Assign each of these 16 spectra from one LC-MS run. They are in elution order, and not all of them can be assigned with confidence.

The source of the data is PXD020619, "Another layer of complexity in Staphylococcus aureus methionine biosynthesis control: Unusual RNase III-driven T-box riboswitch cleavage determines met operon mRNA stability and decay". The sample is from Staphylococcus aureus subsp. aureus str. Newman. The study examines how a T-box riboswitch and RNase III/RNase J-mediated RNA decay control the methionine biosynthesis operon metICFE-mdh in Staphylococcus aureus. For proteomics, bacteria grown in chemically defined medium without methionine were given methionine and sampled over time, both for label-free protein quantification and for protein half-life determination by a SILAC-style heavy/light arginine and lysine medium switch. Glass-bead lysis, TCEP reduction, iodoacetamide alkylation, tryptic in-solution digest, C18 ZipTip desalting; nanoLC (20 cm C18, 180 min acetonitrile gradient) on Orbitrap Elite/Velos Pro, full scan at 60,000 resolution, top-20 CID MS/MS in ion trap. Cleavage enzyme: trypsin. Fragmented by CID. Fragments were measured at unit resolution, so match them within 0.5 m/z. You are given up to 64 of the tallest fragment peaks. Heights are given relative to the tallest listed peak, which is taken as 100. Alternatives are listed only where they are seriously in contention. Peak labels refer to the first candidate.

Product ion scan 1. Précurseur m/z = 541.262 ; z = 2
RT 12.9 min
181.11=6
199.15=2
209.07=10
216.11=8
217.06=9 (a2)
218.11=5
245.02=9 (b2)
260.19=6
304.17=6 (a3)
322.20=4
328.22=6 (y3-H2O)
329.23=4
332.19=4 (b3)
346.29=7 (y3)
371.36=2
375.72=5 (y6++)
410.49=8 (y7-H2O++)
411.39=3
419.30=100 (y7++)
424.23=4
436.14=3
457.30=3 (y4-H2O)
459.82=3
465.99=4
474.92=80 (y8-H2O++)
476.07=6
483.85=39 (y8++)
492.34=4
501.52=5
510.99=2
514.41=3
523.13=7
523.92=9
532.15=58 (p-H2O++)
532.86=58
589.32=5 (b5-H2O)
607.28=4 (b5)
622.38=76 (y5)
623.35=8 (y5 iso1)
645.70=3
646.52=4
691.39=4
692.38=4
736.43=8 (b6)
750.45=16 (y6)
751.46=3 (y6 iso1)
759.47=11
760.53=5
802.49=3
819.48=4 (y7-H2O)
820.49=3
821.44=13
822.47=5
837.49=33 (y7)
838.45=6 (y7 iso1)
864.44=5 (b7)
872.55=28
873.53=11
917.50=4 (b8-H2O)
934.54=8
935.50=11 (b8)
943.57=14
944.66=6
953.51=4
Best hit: DESKFEQAK
Chance of being right: 0.99
Lower-ranked matches: n/a
Molecular formula: C46H72N12O18

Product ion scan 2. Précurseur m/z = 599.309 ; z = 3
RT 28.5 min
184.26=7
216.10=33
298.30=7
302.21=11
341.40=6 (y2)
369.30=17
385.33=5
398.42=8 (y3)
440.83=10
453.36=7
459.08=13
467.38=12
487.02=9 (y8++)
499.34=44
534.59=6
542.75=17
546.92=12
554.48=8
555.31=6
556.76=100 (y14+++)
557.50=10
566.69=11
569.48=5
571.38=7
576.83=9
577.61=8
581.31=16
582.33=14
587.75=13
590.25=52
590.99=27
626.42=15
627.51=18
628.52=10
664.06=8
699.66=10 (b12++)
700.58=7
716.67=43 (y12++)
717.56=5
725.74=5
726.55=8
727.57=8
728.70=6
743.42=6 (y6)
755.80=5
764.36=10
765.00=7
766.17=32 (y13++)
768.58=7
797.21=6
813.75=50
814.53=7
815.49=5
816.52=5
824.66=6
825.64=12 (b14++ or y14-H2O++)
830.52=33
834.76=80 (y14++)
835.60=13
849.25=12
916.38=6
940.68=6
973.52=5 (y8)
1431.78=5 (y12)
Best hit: KHVPVYVTEDMVGH[Carbamidomethyl]K
Chance of being right: 0.25
Lower-ranked matches: KH[Carbamidomethyl]VPVYVTEDMVGHK (confidence 0.05)

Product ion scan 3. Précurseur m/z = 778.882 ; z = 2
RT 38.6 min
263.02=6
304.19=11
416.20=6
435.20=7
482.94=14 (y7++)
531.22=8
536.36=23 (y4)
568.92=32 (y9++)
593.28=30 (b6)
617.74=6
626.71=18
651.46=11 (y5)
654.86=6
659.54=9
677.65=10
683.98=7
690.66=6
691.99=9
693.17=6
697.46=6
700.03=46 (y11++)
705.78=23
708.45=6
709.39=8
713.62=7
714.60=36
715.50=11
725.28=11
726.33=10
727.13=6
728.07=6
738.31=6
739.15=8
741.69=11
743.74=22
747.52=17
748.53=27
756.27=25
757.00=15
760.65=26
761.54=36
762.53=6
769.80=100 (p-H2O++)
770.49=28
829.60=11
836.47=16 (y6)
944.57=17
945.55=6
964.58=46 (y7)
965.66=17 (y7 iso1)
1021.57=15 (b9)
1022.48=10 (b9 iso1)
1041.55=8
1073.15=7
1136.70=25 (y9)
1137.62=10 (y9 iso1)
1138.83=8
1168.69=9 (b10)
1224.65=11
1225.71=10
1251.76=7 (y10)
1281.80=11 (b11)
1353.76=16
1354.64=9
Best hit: ASFDGDKK[Carbamidomethyl]DFLEK
Chance of being right: 0.40
Lower-ranked matches: ASFDGDKKD[Carbamidomethyl]FLEK (confidence 0.25); ASFDGDK[Carbamidomethyl]KDFLEK (confidence 0.05)

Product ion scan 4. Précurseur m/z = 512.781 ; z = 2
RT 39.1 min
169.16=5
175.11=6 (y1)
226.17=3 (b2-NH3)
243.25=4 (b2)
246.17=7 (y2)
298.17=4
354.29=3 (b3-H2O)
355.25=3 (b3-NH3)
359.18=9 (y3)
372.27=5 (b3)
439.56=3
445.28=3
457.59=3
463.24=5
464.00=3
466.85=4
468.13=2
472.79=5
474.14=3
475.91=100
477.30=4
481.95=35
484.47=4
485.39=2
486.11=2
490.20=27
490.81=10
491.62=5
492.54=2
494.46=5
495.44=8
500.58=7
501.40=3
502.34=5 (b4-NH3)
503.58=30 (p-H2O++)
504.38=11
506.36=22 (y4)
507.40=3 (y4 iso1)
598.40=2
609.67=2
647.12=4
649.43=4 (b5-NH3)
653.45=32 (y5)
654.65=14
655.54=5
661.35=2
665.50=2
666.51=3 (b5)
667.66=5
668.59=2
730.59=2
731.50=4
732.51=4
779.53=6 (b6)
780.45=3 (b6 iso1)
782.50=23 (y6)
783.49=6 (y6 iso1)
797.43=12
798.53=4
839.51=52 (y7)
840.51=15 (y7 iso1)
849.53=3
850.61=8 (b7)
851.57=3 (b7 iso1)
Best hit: [Carbamidomethyl]-KGEFFIAR
Chance of being right: 0.75
Lower-ranked matches: K[Carbamidomethyl]GEFFIAR (confidence 0.15)

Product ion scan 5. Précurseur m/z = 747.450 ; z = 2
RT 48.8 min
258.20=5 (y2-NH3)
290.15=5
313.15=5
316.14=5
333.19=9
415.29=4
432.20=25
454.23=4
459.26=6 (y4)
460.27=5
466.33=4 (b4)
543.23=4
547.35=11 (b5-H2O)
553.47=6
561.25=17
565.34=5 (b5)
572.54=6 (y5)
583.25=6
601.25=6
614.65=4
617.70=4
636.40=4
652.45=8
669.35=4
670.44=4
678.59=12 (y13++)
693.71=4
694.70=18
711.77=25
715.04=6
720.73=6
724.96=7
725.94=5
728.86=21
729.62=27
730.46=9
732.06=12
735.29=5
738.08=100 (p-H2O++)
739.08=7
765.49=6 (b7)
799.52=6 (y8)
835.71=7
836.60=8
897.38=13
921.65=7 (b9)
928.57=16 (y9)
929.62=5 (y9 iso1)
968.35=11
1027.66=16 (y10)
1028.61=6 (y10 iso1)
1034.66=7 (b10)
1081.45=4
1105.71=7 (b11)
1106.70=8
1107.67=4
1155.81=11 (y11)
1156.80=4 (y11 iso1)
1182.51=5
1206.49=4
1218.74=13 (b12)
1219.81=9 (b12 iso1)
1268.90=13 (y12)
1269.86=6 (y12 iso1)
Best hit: HSLKVEAGVIAIQK isolated at M+1
Chance of being right: 0.99
Lower-ranked matches: n/a
Molecular formula: C67H117N19O19

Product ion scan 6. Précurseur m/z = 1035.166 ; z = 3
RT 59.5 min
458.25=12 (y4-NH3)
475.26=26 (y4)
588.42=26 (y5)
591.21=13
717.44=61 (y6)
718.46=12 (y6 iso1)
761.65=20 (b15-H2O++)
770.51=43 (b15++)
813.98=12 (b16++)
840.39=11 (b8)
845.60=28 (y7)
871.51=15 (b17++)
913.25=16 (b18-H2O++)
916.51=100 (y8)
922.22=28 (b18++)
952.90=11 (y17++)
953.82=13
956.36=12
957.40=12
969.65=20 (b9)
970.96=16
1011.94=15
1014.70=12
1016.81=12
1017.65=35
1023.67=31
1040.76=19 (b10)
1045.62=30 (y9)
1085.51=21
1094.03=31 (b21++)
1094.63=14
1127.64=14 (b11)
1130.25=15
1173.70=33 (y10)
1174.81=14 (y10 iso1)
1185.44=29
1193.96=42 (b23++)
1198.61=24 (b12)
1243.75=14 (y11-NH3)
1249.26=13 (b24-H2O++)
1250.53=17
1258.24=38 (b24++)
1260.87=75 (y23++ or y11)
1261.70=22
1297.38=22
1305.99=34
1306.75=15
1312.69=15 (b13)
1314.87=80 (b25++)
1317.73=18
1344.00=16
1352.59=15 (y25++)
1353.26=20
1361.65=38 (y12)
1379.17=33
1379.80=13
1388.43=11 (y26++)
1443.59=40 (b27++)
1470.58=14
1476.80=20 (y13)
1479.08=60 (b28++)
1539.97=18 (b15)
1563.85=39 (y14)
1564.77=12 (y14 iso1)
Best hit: AQQAAIKEEASANNLSDTSQEAQEIQEAK isolated at M+1
Chance of being right: 0.75
Lower-ranked matches: AQQAAIKEEASANNLSDTSQ[Deamidated]EAQEIQEAK (confidence 0.05)

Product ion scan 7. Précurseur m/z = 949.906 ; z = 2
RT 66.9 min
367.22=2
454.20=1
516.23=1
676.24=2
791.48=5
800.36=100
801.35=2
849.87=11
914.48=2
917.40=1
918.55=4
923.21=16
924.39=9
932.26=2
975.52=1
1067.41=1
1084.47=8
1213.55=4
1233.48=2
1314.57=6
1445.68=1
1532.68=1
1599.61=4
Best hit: unknown

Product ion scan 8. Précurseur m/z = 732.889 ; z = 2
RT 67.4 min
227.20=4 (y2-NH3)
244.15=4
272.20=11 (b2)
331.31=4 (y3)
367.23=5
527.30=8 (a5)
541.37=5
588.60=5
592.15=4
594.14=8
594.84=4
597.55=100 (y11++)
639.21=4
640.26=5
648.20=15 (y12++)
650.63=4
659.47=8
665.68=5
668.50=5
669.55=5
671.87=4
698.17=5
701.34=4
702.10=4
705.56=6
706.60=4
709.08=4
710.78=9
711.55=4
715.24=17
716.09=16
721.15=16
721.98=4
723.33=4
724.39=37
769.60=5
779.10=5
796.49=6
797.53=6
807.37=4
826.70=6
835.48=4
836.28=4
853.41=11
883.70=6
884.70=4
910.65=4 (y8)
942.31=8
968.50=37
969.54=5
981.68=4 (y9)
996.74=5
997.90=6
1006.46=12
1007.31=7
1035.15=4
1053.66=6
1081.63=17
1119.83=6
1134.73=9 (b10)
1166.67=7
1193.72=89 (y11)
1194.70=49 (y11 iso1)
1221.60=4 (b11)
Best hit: [Carbamidomethyl]-ITPDALESHISPK
Chance of being right: 0.80
Lower-ranked matches: n/a

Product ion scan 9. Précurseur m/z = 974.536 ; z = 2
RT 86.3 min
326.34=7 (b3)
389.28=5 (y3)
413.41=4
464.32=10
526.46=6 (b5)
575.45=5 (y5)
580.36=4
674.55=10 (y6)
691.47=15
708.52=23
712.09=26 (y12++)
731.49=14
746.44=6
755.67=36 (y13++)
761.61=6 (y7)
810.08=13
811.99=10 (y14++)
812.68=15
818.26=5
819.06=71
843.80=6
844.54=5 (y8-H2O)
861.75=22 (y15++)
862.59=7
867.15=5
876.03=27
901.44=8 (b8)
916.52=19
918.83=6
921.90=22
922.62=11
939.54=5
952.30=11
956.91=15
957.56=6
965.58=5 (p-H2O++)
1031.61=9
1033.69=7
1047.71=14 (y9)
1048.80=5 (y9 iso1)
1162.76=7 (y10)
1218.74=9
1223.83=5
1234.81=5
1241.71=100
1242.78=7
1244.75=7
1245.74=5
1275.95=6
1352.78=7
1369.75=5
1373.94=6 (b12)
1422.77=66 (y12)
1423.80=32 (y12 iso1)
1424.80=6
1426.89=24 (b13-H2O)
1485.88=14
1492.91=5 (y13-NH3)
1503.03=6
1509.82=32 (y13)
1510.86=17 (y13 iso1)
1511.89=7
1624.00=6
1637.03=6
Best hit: LLVISPYDK[Carbamidomethyl]TSVADIEK
Chance of being right: 0.85
Lower-ranked matches: n/a
Molecular formula: C88H146N20O29

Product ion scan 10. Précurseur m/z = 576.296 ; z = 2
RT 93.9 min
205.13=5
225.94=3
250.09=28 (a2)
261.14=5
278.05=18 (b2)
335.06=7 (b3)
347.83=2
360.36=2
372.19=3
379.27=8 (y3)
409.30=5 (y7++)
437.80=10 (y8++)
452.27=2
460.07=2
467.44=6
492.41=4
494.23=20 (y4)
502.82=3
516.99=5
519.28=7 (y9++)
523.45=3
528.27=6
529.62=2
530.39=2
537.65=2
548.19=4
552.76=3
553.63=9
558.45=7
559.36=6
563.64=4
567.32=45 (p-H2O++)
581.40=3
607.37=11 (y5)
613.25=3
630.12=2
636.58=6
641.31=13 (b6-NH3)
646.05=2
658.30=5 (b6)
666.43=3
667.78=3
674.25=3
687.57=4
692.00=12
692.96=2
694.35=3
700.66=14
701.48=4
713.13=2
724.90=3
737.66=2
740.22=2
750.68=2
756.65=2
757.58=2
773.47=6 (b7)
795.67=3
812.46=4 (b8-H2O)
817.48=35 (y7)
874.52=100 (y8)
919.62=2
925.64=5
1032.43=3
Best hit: [Carbamidomethyl]-GYGPLLDGFR
Chance of being right: 0.55
Lower-ranked matches: n/a

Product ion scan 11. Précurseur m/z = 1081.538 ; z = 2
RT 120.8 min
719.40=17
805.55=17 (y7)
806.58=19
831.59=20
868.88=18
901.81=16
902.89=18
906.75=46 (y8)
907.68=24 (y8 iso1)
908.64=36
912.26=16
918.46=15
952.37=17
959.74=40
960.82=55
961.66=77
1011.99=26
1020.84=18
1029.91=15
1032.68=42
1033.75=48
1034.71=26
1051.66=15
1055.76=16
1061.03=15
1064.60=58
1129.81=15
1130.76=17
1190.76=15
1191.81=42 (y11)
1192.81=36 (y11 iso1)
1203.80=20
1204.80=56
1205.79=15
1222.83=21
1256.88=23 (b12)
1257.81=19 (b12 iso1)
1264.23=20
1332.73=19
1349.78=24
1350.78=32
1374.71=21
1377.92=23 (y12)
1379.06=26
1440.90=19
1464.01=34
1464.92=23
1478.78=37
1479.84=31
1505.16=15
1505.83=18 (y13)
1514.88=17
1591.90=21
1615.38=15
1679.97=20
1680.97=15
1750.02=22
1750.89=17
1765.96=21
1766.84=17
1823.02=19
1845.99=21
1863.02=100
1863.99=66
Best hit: IQVGGSDQWGN[Deamidated]ITSGIELMR
Chance of being right: 0.35
Lower-ranked matches: n/a

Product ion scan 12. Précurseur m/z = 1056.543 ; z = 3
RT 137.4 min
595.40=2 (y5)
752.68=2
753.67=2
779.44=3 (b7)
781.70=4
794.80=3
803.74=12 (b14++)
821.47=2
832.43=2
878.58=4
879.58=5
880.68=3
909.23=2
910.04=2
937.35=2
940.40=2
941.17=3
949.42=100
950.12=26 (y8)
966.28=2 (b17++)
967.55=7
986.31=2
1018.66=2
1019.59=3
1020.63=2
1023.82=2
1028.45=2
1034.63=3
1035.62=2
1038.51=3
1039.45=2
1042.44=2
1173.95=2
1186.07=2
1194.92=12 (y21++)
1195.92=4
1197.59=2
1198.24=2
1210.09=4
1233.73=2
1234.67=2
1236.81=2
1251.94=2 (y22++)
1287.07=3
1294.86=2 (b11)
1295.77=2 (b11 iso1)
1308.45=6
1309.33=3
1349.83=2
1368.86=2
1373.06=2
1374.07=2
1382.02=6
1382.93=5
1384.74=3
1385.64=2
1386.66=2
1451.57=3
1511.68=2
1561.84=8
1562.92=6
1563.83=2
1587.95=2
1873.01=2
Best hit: GPIHFNLPFRDPLTPDLN[Deamidated]ATELLTSEMK
Chance of being right: 0.30
Lower-ranked matches: GPIHFN[Deamidated]LPFRDPLTPDLNATELLTSEMK (confidence 0.10)

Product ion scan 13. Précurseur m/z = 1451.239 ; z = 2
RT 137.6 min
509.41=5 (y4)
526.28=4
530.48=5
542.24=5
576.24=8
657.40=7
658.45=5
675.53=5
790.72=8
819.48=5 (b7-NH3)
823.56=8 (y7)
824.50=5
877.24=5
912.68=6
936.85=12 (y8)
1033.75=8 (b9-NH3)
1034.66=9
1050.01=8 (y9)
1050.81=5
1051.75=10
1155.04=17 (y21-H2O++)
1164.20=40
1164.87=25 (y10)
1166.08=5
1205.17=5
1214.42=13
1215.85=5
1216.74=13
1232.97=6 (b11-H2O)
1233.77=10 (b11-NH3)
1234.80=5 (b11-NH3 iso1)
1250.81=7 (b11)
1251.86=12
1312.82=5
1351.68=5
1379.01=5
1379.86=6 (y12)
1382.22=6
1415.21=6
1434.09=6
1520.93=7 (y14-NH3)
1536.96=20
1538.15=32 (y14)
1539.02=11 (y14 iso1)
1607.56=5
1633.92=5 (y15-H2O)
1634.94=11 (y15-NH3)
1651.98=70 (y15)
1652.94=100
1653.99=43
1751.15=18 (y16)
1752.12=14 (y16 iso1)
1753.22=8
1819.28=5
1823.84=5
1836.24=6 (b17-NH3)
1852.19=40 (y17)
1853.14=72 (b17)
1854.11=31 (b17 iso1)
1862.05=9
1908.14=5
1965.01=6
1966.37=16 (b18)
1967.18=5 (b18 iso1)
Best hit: ANYQVPYTITVNGTSQN[Deamidated]ILSNLTFNK
Chance of being right: 0.80
Lower-ranked matches: ANYQVPYTITVN[Deamidated]GTSQNILSNLTFNK (confidence 0.15)

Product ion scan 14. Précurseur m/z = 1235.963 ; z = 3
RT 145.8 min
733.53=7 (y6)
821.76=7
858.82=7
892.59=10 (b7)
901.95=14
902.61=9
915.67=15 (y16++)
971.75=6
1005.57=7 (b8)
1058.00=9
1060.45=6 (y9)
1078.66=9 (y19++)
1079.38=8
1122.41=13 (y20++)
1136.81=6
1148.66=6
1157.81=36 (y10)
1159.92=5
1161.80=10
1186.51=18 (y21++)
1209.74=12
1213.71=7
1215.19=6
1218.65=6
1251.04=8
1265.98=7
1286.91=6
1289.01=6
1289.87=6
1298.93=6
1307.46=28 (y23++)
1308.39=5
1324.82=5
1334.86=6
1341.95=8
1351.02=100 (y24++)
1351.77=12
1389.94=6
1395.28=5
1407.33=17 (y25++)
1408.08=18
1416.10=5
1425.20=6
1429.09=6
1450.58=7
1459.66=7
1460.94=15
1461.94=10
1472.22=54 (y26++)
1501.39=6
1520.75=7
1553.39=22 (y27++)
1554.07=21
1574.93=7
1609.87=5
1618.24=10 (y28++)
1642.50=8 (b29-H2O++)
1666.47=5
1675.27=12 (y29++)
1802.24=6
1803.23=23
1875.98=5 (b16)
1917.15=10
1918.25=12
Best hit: DLQNEYEISLEQSNVLGMLNKEPLTISEITQR isolated at M+1
Chance of being right: 0.70
Lower-ranked matches: DLQNEYEISLEQSNVLGMLN[Deamidated]KEPLTISEITQR (confidence 0.10); DLQNEYEISLEQSN[Deamidated]VLGMLNKEPLTISEITQR (confidence 0.10); DLQNEYEISLEQ[Deamidated]SNVLGMLNKEPLTISEITQR (confidence 0.05)

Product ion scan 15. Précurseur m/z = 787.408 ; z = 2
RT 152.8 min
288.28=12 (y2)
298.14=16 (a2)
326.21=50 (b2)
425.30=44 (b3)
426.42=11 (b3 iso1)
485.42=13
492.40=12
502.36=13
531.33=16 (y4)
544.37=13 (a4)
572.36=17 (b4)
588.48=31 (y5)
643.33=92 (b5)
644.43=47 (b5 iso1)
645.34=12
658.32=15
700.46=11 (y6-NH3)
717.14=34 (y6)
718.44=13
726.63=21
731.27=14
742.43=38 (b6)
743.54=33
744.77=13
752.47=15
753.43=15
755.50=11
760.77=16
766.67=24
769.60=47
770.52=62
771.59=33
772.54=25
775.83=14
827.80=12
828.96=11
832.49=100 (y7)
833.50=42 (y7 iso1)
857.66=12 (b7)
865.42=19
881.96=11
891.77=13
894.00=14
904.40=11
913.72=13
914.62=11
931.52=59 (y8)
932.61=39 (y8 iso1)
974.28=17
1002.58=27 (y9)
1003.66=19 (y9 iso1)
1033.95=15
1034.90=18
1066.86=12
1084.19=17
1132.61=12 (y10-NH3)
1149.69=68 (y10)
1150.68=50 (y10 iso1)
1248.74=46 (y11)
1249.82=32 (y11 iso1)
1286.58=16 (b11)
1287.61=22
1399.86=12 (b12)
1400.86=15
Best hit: [Delta:H(2)C(2)]-IWVFAVDEGNEIR
Chance of being right: 0.85
Lower-ranked matches: n/a

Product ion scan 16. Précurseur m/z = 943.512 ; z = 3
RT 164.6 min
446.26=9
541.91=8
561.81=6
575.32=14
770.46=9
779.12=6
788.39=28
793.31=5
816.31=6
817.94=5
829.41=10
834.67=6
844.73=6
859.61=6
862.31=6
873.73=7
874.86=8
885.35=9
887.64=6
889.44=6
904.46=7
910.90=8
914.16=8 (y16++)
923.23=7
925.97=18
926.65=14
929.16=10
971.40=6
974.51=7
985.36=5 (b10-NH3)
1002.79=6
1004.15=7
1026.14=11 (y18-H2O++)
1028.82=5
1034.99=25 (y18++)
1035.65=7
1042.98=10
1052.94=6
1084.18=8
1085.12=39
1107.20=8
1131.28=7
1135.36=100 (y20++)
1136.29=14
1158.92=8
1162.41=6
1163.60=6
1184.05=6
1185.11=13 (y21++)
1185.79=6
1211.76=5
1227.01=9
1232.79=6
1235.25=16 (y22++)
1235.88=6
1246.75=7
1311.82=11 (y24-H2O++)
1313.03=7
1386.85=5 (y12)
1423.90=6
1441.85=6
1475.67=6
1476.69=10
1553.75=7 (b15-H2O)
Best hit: MGGNTVTVQNLEVVQ[Deamidated]VDTENKVILVK
Chance of being right: 0.45
Lower-ranked matches: MGGNTVTVQNLEVVQVDTEN[Deamidated]KVILVK (confidence 0.40)